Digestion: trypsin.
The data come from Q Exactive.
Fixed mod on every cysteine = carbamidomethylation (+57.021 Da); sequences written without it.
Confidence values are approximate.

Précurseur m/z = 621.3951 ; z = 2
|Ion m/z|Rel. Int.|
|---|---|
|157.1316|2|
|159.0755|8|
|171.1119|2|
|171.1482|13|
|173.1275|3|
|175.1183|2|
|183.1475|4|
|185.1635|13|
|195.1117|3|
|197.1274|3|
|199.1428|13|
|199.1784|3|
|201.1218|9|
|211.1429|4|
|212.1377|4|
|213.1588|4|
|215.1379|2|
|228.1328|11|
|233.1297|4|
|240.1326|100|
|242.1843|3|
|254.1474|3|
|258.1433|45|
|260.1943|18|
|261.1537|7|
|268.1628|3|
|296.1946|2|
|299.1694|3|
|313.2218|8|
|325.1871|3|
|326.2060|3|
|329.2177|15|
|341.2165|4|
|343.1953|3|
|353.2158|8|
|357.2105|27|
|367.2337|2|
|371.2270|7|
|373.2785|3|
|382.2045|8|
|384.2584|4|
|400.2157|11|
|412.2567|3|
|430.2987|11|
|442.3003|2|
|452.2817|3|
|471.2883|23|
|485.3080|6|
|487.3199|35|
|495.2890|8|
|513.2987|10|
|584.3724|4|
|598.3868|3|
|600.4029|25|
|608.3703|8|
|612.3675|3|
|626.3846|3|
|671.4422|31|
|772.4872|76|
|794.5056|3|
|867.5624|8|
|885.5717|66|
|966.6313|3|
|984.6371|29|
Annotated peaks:
260.1943	y2 +LK
373.2785	y3 +I
430.2987	y4 +G
487.3199	y5 +G
600.4029	y6 +L
671.4422	y7 +A
772.4872	y8 +T
885.5717	y9 +L
984.6371	y10 +V
159.0755	b2 +GT
258.1433	b3 +V
357.2105	b4 +V
242.1843	y2-H2O
867.5624	y9-H2O
966.6313	y10-H2O
584.3724	y12-NH3^2
240.1326	b3-H2O
452.2817	b5-H2O
329.2177	a4
171.1119	internal-LG
171.1482	internal-VV-CO
173.1275	internal-TV-CO
185.1635	internal-VL-CO
197.1274	internal-LT-H2O
199.1428	internal-VV
201.1218	internal-TV
213.1588	internal-VL
215.1379	internal-LT
228.1328	internal-LGG
299.1694	internal-ALGG
341.2165	internal-LGGI
343.1953	internal-TALG
Match: GTVVLTALGGILK (prob. 99%)
Modified residues: none
Mass error: +0.1 ppm
Backbone bonds with an ion: 10 of 12
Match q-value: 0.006
Observed mass: 1240.776 Da
Cleavage: one end was not made by the enzyme
Order not fixed by the main ion series: G1-T2, L12-K13